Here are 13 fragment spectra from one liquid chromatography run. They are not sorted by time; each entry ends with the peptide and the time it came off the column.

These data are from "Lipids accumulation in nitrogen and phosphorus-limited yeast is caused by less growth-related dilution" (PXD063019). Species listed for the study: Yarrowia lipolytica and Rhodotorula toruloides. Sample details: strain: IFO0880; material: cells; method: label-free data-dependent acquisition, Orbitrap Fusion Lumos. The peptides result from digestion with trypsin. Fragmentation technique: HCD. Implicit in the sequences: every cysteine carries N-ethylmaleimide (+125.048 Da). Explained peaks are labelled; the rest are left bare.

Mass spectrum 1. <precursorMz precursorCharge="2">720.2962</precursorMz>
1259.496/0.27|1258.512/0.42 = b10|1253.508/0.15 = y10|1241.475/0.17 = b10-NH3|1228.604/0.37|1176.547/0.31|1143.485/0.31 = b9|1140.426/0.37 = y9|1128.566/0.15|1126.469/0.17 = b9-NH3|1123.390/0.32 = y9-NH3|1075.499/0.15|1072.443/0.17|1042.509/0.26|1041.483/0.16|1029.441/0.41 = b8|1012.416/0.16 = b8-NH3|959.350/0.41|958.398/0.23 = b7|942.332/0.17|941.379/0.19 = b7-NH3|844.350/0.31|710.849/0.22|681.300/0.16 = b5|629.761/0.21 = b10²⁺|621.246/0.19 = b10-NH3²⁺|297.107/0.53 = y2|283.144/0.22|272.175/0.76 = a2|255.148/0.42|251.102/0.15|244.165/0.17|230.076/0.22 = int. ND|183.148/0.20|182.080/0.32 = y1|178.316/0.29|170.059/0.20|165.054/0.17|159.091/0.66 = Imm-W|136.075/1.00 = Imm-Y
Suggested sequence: WLDEHYNANDY (high)
RT: 51.0 min

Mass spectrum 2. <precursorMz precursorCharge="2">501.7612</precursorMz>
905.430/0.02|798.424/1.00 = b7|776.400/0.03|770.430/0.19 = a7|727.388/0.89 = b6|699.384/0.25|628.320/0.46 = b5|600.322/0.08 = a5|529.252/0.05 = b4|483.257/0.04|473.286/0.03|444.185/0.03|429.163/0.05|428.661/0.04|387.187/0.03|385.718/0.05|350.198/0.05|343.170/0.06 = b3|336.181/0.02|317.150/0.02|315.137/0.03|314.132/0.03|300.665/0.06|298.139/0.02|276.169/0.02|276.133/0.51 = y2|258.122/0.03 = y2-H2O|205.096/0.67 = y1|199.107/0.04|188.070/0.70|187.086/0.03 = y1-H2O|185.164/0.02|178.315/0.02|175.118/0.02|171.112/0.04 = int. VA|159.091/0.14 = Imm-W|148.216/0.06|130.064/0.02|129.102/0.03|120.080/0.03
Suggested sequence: ARDWVVAW (high)
RT: 70.0 min

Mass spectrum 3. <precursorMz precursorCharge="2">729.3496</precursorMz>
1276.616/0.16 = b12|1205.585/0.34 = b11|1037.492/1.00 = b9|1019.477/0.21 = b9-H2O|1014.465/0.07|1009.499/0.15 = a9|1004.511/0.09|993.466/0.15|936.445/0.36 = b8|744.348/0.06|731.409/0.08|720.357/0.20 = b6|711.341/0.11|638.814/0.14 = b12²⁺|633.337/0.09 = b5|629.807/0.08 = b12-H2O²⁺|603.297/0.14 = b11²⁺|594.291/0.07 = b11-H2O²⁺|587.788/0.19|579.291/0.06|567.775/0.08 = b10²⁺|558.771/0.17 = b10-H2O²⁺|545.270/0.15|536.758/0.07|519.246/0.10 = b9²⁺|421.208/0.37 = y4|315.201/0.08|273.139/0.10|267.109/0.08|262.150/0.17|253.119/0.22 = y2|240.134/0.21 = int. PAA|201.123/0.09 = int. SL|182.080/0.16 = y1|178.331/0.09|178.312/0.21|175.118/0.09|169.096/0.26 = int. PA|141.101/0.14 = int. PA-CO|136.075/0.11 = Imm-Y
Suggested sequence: FRESLSSETPAAY (high)
RT: 45.4 min

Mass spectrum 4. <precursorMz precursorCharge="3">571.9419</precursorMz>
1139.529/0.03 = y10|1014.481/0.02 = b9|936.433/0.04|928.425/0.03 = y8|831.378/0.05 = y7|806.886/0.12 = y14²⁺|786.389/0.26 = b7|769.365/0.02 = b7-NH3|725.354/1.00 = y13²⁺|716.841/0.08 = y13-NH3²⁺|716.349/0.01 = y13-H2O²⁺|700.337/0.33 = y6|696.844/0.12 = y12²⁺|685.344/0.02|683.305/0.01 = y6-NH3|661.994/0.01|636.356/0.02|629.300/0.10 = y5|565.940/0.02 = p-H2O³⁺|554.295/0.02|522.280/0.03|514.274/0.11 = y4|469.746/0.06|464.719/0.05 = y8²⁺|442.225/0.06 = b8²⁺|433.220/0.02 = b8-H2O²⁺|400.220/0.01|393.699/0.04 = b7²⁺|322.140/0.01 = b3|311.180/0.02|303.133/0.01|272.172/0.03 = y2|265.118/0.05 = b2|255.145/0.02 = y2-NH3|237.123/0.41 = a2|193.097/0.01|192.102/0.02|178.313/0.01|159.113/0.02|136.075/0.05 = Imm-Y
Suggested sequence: TYGPRPNPMADNQPR (high)
RT: 29.0 min

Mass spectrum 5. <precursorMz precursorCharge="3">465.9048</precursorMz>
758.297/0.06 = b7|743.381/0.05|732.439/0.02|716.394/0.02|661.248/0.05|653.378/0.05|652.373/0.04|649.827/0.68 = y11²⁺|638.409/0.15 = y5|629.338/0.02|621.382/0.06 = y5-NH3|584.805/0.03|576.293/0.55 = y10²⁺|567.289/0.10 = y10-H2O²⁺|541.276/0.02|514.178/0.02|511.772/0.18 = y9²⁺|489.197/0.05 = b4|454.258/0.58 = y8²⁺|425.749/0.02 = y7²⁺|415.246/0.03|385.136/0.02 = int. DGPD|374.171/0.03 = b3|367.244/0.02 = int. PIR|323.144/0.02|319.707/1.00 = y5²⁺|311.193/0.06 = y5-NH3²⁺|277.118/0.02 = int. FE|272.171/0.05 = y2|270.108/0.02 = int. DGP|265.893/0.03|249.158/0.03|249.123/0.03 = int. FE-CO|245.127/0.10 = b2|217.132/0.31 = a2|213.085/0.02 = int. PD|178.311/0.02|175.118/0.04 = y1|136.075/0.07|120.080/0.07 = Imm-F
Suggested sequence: PFEDGPDPIRPR (high)
RT: 54.7 min

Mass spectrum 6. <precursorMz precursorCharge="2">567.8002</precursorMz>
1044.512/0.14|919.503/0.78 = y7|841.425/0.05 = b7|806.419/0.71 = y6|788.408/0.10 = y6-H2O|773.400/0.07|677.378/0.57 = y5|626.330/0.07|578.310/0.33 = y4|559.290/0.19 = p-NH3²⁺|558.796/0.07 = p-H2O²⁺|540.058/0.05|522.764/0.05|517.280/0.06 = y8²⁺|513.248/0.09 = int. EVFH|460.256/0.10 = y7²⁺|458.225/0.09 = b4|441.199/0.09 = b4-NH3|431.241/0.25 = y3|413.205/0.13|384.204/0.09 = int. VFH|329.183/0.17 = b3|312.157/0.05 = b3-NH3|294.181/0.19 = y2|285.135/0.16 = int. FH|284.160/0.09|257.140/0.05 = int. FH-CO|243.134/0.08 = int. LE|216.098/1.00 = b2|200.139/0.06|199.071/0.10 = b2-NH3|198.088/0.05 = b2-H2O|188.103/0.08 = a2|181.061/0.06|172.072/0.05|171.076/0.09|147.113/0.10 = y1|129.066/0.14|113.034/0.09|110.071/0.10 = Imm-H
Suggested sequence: TNLEVFHFK (high)
RT: 57.5 min

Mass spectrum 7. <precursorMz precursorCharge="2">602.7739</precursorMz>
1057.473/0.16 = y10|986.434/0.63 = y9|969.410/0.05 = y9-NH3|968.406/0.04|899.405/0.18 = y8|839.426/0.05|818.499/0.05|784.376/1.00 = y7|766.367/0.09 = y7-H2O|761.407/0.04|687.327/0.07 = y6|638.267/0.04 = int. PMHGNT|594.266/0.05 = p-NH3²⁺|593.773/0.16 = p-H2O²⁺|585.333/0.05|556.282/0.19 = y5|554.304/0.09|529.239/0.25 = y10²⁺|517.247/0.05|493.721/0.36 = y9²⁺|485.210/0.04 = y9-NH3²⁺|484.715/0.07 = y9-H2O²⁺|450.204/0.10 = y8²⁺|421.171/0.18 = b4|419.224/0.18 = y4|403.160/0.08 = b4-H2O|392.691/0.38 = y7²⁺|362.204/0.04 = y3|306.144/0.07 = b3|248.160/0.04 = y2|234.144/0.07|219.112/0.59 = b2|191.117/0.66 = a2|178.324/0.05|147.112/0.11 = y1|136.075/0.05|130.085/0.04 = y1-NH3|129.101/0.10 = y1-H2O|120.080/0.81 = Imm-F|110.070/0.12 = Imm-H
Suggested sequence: FASDPMHGNTK (high)
RT: 41.6 min

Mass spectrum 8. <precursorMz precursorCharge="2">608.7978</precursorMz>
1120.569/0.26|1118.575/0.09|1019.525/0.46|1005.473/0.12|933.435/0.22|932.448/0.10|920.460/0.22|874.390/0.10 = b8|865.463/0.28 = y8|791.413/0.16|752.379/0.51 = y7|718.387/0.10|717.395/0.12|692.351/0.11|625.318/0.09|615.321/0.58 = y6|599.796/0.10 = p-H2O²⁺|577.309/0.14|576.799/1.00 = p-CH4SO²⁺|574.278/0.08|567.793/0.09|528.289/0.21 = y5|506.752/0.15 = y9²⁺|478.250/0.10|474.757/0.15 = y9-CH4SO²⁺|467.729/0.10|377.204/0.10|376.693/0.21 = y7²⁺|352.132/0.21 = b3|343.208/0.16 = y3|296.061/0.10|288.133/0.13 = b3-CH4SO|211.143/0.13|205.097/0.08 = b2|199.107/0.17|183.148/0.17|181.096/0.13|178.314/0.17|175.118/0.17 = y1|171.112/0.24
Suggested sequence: GFM[+15.9949]LHSGQPAR (high)
RT: 41.1 min

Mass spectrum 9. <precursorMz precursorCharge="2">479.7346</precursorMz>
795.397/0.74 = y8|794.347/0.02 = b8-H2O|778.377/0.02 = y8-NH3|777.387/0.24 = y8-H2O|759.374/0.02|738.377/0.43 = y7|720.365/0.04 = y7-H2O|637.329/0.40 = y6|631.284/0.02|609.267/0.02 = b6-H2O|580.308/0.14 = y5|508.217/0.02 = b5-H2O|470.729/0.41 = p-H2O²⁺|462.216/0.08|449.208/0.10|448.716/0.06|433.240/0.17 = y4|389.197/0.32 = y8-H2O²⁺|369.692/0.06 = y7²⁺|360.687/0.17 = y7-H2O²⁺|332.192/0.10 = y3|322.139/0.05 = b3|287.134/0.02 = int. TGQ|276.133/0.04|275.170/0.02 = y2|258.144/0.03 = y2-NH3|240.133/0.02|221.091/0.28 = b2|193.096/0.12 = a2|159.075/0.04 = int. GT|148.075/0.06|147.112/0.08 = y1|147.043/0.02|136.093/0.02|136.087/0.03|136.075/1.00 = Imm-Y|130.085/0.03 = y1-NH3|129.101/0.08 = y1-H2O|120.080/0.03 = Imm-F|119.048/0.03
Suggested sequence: YGTGFTGQK (high)
RT: 23.9 min

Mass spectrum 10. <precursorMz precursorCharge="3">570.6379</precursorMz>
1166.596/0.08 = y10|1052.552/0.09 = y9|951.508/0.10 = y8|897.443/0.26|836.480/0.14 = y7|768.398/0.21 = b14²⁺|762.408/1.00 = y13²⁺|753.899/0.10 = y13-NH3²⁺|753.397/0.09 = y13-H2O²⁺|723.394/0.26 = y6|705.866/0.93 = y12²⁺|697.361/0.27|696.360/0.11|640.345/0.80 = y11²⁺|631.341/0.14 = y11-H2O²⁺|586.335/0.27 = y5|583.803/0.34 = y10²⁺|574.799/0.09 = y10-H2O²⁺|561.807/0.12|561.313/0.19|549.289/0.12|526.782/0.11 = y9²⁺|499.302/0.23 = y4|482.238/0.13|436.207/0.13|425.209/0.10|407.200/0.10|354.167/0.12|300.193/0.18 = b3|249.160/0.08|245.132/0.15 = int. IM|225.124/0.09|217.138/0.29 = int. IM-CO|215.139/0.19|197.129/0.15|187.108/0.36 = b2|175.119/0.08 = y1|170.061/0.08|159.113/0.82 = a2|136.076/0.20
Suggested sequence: SVIMLNTDLHSPQVR (high)
RT: 57.6 min

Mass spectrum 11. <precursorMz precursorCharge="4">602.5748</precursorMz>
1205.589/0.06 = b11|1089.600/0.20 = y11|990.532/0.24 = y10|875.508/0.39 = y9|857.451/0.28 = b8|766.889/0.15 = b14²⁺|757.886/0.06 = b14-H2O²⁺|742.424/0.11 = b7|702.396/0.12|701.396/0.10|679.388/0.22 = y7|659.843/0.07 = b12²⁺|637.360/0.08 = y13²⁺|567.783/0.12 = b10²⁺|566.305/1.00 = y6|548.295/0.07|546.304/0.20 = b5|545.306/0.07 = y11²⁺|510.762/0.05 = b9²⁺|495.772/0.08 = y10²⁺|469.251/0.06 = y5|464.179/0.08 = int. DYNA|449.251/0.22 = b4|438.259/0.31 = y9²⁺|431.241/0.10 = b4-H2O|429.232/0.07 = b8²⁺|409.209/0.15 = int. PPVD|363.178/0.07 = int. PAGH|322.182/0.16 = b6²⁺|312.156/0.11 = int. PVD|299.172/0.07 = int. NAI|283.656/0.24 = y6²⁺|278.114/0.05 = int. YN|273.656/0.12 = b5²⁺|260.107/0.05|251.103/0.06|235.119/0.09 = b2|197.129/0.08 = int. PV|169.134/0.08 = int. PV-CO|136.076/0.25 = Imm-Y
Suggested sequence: PHTLPPVDYNAIVDPVIPAGHGK (high)
RT: 67.8 min

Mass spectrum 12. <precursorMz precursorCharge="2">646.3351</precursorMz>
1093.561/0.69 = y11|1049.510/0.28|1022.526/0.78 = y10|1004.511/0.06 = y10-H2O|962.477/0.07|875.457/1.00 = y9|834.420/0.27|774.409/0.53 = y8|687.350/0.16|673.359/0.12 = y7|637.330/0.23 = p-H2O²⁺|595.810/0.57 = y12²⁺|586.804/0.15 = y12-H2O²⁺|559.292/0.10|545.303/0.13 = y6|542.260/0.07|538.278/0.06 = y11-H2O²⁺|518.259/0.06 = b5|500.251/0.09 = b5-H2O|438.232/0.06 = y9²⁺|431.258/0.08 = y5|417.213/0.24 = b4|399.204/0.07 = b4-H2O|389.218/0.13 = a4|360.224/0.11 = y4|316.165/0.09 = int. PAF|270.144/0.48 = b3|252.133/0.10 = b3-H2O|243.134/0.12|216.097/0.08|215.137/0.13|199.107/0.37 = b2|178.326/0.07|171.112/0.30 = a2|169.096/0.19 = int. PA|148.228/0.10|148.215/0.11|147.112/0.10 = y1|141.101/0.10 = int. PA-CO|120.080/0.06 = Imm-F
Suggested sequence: TPAFTTQNAGGVK (high)
RT: 33.0 min

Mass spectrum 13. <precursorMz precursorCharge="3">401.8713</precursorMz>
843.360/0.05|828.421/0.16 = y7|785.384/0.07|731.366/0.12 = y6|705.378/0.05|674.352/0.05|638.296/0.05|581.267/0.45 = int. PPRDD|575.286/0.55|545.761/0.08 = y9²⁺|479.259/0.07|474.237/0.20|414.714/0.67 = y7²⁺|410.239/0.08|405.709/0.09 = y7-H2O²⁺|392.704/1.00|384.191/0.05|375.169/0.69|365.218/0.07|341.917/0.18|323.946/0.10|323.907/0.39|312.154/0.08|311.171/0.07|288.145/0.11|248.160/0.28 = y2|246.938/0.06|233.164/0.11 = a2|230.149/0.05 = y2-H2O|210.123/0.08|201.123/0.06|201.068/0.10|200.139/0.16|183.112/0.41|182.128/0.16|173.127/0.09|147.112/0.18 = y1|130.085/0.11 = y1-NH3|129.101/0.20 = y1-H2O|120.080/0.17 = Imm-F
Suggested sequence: IFDPPRDDTK (high)
RT: 28.8 min